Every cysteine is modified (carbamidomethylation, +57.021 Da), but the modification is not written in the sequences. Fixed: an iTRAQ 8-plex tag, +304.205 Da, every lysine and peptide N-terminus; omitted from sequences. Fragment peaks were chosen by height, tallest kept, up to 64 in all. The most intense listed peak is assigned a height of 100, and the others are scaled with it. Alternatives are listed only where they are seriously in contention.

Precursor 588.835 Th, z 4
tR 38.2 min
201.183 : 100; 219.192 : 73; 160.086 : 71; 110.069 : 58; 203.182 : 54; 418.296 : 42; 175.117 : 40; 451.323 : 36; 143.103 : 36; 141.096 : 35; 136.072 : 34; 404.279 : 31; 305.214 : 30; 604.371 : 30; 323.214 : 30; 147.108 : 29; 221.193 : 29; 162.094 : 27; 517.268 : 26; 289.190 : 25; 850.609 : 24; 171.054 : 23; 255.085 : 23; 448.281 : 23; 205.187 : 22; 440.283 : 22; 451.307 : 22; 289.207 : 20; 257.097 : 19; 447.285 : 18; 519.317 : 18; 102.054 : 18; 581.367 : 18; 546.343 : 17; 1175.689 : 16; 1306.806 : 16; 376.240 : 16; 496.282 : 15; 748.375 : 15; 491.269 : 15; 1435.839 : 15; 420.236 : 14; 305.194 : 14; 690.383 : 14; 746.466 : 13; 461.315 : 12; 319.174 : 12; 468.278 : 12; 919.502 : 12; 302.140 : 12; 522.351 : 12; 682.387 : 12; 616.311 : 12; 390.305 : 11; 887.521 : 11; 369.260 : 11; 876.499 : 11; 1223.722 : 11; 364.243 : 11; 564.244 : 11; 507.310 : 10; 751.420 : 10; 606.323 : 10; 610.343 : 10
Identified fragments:
* 102.054 = imm(E)
* 160.086 = y3²⁺
* 175.117 = y1
* 302.140 = y3-NH3
* 319.174 = y3
* 369.260 = b1²⁺
* 517.268 = y5
* 604.371 = b5²⁺
* 850.609 = b2
* 1306.806 = b6
* 1435.839 = b7
Rank 1: KLLEDVEVATEPTGSR, 0.90
Chemical formula: C88[13C]14H174N26[15N]2O34
Intensity explained: 18%
Backbone bonds with an ion: 8 of 15
Protein: Immunoglobulin-binding protein 1 (Igbp1, Q61249)
Protein positions: 22-37
Neutral mass: 2351.311 Da
Order not fixed by the main ion series: L3-D5, V8-E11, P12-T13, G14-S15

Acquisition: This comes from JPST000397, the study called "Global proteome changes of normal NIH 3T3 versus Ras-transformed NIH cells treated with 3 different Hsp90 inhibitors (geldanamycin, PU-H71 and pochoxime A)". Sample organism: Mus musculus. Proteolysis was carried out with trypsin. The mass spectrometer was TripleTOF 5600.